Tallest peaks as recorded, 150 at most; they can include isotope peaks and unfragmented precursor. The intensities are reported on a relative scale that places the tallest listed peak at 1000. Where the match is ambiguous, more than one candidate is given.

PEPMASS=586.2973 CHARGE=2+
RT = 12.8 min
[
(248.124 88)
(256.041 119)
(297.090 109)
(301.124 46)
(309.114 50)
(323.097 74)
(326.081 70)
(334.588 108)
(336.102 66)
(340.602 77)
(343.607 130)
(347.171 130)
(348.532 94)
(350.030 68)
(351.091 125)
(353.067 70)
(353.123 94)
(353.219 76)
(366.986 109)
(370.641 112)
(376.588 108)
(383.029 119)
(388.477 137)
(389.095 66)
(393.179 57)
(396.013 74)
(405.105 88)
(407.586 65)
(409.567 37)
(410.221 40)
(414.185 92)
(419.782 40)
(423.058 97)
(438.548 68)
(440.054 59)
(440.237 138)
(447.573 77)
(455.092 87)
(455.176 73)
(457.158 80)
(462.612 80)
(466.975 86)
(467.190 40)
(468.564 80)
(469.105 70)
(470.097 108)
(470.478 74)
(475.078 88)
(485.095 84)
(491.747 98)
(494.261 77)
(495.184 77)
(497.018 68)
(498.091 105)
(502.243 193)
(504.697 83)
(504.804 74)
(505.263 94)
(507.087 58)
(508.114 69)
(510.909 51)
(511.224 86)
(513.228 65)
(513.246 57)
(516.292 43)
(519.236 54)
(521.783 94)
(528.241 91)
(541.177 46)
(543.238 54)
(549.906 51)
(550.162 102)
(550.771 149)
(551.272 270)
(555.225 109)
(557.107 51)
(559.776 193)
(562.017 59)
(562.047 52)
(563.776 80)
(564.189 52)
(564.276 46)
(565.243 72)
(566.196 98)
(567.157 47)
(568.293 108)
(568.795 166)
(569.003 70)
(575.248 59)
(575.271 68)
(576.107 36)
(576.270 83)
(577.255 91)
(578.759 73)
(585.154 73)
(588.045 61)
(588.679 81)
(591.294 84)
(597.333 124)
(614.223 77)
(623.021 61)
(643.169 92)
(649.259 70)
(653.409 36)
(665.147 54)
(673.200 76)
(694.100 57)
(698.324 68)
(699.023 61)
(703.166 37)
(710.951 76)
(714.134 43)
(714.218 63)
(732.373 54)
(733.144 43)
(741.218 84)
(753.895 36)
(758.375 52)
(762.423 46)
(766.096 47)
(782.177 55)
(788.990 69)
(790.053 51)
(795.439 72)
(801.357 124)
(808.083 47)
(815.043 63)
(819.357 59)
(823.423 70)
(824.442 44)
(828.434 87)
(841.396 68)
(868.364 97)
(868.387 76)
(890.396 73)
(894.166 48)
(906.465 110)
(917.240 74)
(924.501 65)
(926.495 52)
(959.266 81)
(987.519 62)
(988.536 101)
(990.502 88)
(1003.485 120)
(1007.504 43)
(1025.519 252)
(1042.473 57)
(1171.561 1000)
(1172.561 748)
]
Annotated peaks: 248.12: y2; 575.27: y5; 801.36: y7; 597.33: b5; 823.42: b7; 1025.52: b9; 906.47: b8-H2O; 1007.50: b9-H2O
First choice: LTRPEPETTQ
Probability correct: 65%
Neutral mass: 1170.580 Da

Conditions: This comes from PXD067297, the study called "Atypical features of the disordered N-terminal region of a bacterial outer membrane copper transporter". organism=Caulobacter vibrioides NA1000. The sample: strain: NA1000; medium: PYE. Digestion protease: trypsin. Note that the instrument was timsTOF Pro.